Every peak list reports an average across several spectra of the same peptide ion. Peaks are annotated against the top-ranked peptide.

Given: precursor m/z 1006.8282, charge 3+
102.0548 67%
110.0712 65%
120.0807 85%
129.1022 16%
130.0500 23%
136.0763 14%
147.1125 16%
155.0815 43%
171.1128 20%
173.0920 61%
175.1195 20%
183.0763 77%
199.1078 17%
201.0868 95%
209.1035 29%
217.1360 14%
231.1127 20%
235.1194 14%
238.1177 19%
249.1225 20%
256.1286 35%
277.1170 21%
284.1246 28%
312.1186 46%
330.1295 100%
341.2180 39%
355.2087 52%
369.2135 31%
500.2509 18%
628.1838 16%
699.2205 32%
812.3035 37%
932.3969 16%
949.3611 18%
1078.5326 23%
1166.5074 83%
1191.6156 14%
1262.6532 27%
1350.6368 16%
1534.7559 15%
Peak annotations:
330.1295,b3
201.0868,b2
120.0807,immonium F
183.0763,b2-H2O
102.0548,a1
110.0712,immonium H
173.0920,a2
355.2087,y3
312.1186,b3-H2O
256.1286,int PTG
369.2135,int PTGI
209.1035,int HA
1262.6532,y10-H2O
1078.5326,y18-H2O²⁺
277.1170,int EF
171.1128,int GI
249.1225,int EF-CO
238.1177,int PTG-H2O
500.2509,int PTGIM
199.1078,int PT
147.1125,y1
129.1022,y1-H2O
235.1194,int PH
ID: EAEFPTGIMLEQHAIAIPHC(+162.05)EAIHAK
How sure: 60%

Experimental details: The sample was taken from Escherichia coli. How were the ions fragmented? By HCD.